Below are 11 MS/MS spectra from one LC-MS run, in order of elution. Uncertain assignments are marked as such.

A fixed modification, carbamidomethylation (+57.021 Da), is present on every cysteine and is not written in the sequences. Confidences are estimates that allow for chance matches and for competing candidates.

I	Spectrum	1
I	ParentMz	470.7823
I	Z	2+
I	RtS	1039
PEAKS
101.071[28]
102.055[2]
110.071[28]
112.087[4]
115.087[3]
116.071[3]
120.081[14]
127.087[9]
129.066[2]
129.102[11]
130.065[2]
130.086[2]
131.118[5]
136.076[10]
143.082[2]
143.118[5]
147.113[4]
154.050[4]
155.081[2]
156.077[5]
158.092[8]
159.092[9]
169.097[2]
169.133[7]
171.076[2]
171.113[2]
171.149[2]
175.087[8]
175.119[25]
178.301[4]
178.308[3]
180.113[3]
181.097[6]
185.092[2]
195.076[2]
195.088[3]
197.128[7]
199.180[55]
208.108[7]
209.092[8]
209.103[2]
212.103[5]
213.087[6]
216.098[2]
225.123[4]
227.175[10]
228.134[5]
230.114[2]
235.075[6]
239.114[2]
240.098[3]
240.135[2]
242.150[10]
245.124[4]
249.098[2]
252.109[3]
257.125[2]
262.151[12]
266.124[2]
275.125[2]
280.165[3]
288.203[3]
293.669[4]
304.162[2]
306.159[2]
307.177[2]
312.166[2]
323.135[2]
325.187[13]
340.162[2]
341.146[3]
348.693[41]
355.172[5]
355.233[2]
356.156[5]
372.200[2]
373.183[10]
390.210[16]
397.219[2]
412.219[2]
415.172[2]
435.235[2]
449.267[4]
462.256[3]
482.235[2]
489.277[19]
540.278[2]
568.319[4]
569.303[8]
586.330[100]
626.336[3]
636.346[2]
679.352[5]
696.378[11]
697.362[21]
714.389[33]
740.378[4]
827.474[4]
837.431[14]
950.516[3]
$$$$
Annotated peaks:
mz,ion
101.071,a2
112.087,immonium R-NH3
129.066,b2
158.092,y1-NH3
175.119,y1
242.150,b3
245.124,y2-NH3
262.151,y2
293.669,y5++
325.187,int PVQ
355.233,b4
372.200,y3-H2O
373.183,y3-NH3
390.210,y3
412.219,int PVQS
489.277,y4
568.319,y5-H2O
569.303,y5-NH3
586.330,y5
Sequence: GALLPVQSR (confidence 0.98)
PTMs: none
Apparently also in the isolation window: IISM(ox)LPNSQHVR (3+), giving b2 227.175, y5 626.336, y6 740.378, y7 837.431, y8 950.516

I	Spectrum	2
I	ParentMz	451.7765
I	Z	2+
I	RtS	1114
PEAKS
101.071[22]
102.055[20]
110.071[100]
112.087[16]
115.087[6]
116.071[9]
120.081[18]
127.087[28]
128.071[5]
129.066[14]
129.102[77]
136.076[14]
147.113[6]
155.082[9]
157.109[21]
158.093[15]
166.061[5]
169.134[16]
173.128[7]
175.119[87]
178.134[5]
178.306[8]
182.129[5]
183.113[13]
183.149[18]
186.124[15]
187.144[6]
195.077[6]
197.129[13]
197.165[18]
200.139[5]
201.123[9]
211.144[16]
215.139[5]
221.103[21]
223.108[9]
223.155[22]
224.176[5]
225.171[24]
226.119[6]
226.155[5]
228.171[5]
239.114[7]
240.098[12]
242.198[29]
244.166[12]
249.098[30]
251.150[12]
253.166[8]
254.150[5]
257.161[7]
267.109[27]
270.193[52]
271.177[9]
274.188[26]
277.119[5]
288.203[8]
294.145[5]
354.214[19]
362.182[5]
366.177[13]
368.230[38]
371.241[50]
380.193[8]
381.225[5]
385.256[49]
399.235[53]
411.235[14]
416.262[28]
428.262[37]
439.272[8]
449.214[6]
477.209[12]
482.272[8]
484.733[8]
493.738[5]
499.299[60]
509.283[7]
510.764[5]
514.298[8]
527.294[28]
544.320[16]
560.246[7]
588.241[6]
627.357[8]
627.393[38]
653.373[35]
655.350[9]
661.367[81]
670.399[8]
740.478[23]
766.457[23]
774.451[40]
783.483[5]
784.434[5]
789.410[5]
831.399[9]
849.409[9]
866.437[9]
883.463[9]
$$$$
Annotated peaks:
mz,ion
102.055,immonium E
112.087,immonium R-NH3
120.081,immonium F
157.109,y1-H2O
158.093,y1-NH3
175.119,y1
270.193,y2-H2O
271.177,y2-NH3
288.203,y2
368.230,y3-NH3
371.241,b3-H2O
385.256,y3
514.298,y4
774.451,y6
Sequence: KFLEPLR (confidence 0.95)
PTMs: none

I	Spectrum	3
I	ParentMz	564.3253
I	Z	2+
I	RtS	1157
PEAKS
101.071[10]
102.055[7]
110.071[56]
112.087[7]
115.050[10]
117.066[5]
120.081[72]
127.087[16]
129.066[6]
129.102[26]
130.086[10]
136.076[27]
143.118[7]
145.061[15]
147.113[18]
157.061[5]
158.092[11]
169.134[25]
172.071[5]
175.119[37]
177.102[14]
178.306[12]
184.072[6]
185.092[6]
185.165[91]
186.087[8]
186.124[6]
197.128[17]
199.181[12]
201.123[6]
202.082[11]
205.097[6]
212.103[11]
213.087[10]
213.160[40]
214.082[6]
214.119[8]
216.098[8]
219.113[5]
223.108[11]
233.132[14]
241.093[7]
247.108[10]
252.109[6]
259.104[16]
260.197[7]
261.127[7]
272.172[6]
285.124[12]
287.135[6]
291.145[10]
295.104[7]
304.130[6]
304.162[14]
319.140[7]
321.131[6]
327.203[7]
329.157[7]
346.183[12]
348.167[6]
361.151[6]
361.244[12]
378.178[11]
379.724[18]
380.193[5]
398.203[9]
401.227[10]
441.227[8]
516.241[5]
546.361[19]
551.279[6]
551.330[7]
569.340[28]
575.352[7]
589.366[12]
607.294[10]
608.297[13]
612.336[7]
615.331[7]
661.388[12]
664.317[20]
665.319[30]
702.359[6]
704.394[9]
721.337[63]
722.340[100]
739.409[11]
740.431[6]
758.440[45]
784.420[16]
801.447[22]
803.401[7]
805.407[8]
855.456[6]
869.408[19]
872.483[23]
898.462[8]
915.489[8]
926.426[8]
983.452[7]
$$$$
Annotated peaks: none
Sequence: no confident match

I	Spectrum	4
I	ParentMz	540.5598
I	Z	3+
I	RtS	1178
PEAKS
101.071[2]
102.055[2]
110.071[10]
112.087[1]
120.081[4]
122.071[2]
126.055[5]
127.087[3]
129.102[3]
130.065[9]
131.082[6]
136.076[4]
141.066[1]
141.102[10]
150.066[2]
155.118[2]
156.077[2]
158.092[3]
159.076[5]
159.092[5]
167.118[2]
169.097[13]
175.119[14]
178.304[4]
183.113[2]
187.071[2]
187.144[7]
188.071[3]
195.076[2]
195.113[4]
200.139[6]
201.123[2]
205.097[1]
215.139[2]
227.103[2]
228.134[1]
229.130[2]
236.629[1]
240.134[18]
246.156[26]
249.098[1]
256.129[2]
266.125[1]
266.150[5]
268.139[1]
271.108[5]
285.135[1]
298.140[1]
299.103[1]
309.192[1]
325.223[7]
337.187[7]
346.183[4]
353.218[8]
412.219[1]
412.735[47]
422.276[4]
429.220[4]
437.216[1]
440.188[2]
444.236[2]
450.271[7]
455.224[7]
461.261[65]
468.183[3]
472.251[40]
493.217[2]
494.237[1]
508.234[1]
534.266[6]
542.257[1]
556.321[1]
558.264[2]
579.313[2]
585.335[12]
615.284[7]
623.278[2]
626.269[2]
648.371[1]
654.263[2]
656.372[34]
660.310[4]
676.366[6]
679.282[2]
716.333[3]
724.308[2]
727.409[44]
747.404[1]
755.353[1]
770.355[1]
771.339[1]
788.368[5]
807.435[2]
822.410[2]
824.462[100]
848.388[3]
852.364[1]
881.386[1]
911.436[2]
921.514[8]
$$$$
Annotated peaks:
mz,ion
101.071,immonium Q
102.055,immonium E
110.071,immonium H
112.087,immonium R-NH3
158.092,y1-NH3
159.092,immonium W
175.119,y1
346.183,y3
429.220,y4-CH4SO
440.188,a4
468.183,b4
493.217,y4
558.264,y5-CH4SO
615.284,y6-CH4SO
626.269,a5
654.263,b5
679.282,y6
716.333,y7-CH4SO
Sequence: SDQHWWTGEM(ox)GNR (confidence 0.45)

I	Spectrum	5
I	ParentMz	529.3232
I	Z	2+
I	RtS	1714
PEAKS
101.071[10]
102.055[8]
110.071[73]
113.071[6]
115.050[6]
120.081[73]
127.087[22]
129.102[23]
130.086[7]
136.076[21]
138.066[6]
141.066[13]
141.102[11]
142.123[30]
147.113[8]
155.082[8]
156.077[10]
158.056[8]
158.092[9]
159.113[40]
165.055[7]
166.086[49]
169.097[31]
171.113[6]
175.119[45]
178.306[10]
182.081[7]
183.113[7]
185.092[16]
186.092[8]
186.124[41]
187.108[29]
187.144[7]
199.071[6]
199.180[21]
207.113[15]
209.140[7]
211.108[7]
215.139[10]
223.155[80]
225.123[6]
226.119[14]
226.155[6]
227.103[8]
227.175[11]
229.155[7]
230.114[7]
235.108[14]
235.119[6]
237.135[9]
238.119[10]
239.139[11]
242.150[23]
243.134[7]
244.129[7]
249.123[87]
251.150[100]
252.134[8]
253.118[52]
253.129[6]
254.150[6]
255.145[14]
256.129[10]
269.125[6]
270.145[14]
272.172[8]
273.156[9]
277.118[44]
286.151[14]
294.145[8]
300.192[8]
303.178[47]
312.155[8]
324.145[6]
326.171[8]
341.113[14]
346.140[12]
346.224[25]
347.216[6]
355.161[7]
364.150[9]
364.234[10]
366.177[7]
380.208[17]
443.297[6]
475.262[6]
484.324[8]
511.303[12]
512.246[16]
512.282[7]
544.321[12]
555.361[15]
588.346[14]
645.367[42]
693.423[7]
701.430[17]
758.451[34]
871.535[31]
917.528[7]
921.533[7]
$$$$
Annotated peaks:
mz,ion
101.071,immonium Q
158.092,y1-NH3
159.113,a2
169.097,b2-H2O
175.119,y1
187.108,b2
286.151,y2-NH3
300.192,b3
303.178,y2
544.321,y4
645.367,y5
758.451,y6
871.535,y7
Sequence: SVLLTQIQR (confidence 0.90)
PTMs: none

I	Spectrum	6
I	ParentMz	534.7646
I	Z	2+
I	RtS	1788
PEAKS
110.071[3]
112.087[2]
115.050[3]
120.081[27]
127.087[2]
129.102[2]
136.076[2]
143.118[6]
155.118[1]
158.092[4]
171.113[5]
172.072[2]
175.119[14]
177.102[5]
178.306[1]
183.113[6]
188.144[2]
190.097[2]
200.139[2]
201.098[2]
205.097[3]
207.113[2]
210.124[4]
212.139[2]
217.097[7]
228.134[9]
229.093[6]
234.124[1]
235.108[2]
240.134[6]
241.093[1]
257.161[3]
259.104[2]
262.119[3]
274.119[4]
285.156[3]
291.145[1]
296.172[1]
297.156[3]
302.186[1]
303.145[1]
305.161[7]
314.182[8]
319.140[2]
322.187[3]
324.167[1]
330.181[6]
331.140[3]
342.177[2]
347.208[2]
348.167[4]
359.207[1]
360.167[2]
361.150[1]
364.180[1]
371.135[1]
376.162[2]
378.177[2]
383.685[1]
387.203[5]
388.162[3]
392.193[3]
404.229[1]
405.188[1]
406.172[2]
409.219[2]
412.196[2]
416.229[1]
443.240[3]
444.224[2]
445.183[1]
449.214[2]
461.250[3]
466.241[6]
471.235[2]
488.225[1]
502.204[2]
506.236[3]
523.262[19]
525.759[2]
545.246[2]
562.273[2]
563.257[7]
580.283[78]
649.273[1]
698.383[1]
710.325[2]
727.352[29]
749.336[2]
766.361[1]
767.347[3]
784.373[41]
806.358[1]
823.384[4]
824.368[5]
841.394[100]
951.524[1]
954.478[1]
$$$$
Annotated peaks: none
Sequence: no reliable match

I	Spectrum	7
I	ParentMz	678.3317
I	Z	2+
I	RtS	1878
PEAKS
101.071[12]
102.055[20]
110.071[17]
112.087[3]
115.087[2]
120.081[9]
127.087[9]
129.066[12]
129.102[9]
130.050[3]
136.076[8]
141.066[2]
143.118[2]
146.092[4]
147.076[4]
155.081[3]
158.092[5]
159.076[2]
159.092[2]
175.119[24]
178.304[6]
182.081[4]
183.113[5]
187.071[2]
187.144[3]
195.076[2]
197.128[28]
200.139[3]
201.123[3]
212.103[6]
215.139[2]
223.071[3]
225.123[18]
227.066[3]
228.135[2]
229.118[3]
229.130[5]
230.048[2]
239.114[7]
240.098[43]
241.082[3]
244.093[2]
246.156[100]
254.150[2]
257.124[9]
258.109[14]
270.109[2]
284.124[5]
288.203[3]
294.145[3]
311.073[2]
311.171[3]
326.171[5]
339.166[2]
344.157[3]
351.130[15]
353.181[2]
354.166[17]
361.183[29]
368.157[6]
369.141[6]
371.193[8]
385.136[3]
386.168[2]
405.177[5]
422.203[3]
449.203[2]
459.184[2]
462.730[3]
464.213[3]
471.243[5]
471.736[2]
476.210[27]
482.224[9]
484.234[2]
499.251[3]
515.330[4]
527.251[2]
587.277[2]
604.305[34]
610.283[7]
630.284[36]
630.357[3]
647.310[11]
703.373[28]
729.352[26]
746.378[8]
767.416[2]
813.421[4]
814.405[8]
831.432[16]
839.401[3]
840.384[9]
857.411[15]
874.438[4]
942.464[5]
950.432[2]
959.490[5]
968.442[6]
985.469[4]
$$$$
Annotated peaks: none
Sequence: no confident match

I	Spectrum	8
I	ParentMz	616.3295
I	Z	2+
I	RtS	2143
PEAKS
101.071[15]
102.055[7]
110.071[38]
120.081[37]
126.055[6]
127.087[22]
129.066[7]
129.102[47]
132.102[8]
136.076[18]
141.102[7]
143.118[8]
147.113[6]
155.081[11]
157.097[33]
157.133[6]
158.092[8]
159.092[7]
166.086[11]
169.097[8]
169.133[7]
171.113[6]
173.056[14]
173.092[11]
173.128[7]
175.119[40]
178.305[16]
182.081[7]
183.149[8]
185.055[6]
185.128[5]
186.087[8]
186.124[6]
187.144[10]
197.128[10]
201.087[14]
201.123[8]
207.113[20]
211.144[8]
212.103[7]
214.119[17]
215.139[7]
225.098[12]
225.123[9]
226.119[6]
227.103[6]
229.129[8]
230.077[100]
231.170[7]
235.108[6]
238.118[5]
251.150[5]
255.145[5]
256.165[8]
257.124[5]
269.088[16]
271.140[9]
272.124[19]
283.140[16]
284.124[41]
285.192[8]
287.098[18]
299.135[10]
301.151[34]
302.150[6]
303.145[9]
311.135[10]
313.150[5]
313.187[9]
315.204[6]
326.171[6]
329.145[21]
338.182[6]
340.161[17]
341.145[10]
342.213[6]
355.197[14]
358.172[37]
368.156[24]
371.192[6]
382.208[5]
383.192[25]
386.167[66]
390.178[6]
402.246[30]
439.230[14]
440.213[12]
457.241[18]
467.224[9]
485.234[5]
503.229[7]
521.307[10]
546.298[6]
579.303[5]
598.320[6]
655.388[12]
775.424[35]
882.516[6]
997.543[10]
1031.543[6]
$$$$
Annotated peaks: none
Sequence: unidentified

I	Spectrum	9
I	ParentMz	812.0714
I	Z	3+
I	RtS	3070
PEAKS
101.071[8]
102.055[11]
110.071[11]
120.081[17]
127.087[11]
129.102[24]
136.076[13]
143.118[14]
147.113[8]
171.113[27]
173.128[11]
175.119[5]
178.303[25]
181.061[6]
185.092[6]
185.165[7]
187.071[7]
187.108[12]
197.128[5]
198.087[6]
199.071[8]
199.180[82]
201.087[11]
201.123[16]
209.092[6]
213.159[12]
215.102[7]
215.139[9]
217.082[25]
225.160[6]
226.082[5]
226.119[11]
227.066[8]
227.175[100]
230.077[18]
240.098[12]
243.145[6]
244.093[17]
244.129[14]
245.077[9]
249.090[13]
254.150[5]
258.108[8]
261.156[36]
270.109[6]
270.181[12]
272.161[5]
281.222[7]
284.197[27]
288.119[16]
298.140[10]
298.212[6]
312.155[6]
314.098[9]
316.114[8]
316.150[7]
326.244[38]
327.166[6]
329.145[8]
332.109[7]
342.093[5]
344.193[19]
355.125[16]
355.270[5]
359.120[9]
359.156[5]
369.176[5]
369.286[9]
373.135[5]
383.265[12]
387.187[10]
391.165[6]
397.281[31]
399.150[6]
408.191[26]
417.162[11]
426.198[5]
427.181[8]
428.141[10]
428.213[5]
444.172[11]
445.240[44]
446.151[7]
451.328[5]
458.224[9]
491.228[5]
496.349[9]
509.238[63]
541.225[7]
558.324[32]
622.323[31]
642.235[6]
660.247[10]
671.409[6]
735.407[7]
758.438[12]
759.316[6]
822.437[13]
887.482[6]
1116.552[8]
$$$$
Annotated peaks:
mz,ion
101.071,immonium Q
102.055,immonium E
129.102,y1-H2O
147.113,y1
199.180,a2
227.175,b2
243.145,y2-H2O
244.129,y2-NH3
254.150,int AVT-H2O
261.156,y2
270.109,int TDA-H2O
270.181,int VAV
272.161,int AVT
284.197,int LVA
288.119,int TDA
298.140,int VTD-H2O
314.098,int DES-H2O
316.114,int DAE
316.150,int VTD
326.244,b3
329.145,int AEQ
332.109,int DES
344.193,y3-CH4SO
355.125,int EQD-H2O
359.120,int NDE
369.286,a4
373.135,int EQD
383.265,int LVAV
387.187,int AVTD
391.165,y3-NH3
397.281,b4
408.191,y3
417.162,int TDAE
444.172,int DAEQ
445.240,y4-CH4SO
446.151,int NDES
491.228,y4-H2O
496.349,b5
509.238,y4
558.324,y5-CH4SO
622.323,y5
671.409,y6-CH4SO
735.407,y6
758.438,y7-CH4SO
822.437,y7
887.482,y8-CH4SO
1116.552,y10-CH4SO
Sequence: LLVAVTDAEQDVNDESIITM(ox)NK (confidence 0.99)
PTMs: oxidation on M20

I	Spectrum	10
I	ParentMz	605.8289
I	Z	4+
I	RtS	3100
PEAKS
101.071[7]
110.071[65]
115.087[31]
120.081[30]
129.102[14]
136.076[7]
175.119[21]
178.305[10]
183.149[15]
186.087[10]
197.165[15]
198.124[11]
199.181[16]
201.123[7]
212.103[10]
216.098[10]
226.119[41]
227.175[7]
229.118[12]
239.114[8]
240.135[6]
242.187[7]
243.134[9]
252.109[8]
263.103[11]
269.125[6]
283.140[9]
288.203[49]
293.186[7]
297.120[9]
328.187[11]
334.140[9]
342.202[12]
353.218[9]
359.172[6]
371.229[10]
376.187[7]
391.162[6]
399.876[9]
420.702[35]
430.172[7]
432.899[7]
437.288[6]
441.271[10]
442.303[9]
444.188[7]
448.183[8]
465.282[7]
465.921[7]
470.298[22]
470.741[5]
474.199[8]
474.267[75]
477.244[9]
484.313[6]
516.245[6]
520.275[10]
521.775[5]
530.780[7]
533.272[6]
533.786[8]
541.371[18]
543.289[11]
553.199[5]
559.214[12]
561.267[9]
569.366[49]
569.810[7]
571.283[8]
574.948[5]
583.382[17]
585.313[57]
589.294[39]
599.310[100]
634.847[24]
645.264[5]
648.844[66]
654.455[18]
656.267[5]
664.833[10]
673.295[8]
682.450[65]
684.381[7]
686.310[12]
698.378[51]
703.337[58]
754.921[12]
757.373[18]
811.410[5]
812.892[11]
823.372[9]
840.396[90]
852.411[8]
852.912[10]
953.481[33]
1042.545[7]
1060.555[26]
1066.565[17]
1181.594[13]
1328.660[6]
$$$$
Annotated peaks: none
Sequence: no confident match

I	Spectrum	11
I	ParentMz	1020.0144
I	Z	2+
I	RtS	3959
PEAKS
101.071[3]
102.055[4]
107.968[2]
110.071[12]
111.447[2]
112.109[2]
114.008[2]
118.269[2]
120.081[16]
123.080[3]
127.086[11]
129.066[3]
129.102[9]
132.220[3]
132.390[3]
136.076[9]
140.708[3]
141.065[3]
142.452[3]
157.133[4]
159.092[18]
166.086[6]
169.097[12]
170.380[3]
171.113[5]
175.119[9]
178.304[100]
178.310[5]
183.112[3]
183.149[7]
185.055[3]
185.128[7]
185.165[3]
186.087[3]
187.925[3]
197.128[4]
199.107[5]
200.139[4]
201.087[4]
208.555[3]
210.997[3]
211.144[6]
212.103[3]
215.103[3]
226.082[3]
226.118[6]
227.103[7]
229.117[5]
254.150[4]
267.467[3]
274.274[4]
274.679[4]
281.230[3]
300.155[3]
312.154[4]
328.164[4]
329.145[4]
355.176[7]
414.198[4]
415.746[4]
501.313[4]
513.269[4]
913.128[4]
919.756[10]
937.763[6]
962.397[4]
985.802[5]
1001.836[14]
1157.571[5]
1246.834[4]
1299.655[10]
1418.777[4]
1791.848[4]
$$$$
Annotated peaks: none
Sequence: none found

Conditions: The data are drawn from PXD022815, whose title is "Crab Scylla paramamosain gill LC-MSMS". The origin of the sample is Scylla paramamosain. Gill proteins extracted with 8 M urea and sonication, cleaned up, separated by SDS-PAGE in five fractions, in-gel trypsin digestion, fractions pooled; C18 nanoLC with 194 min gradient on Orbitrap Fusion Lumos, DDA HCD; MaxQuant LFQ. enzyme=trypsin. These are HCD spectra acquired on Orbitrap Fusion Lumos.